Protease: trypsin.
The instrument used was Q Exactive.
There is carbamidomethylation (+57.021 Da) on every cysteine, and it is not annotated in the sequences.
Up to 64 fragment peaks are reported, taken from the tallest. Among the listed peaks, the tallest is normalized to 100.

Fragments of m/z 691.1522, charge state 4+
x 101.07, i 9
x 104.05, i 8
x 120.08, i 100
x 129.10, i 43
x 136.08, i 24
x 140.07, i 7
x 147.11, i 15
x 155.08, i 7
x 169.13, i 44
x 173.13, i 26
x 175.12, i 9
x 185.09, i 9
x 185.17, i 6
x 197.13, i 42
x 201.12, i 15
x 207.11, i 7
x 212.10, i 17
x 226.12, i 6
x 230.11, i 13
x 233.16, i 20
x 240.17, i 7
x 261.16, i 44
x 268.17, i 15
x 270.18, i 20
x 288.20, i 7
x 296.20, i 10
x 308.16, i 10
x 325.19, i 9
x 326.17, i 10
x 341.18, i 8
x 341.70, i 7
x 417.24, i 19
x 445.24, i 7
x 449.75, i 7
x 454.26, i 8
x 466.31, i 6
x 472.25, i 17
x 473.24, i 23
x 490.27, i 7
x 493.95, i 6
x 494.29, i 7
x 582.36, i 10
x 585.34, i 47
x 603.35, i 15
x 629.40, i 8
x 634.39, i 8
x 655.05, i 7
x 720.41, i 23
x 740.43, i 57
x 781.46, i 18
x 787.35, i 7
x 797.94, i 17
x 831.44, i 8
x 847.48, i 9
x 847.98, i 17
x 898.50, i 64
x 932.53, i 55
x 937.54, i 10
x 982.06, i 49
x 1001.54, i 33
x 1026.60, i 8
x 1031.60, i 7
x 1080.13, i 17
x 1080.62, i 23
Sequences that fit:
#1 QTIFLPVVGLVDPDKLKPGDLVGVNK (99%)
Modifications: none
Formula: C128H213N31O36
Calculated monoisotopic mass: 2760.5790 Da
Mass error: +0.3 ppm
Intensity explained: 77%
Backbone bonds with an ion: 15 of 25
Precursor neutral mass: 2760.580 Da
Stretches of unproven order: Q1-T2, I3-F4, V8-L10, P13-D14, K15-L16, P18-D20, L21-V22, G23-V24
Labelled peaks: 147.11 is y1, 261.16 is y2, 417.24 is y4, 629.40 is y6, 898.50 is y9, 449.75 is y9²⁺, 1026.60 is y10, 634.39 is y12²⁺, 740.43 is y14²⁺, 493.95 is y14³⁺, 797.94 is y15²⁺, 847.48 is y16²⁺, 982.06 is y19²⁺, 655.05 is y19³⁺, 1031.60 is y20²⁺, 1080.13 is y21²⁺, 720.41 is y21³⁺, 230.11 is b2, 490.27 is b4, 603.35 is b5, 932.53 is b17²⁺, 129.10 is y1-H2O, 212.10 is b2-H2O, 325.19 is b3-H2O, 326.17 is b3-NH3, 472.25 is b4-H2O, 473.24 is b4-NH3, 585.34 is b5-H2O, 781.46 is b7-H2O, 937.54 is b9-H2O, 101.07 is a1, 155.08 is PG internal, 169.13 is PV-CO internal, 197.13 is PV internal, 270.18 is VGL internal, 296.20 is PVV internal, 341.18 is PDK internal, 454.26 is PDKL internal, 582.36 is PDKLK internal, 120.08 is imm. F, 847.98 is y16²⁺ 13C